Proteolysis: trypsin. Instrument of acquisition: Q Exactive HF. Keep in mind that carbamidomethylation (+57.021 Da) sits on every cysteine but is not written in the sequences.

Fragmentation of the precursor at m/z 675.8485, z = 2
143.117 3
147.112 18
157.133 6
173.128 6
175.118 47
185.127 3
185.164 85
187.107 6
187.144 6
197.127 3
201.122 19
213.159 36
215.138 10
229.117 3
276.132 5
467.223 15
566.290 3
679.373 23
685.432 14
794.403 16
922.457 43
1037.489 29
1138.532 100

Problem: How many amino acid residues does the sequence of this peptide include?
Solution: 12 residues.

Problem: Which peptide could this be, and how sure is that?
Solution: VITDGADLVYER (firm)

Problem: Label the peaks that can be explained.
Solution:
175.12	y1
185.16	a2
187.14	IT-CO internal
197.13	IT-H2O internal
201.12	DL-CO internal
213.16	b2
215.14	IT internal
229.12	DL internal
467.22	y3
566.29	y4
679.37	y5
794.40	y6
922.46	y8
1037.49	y9
1138.53	y10

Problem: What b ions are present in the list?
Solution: b2.

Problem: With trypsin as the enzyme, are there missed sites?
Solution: Count: 0.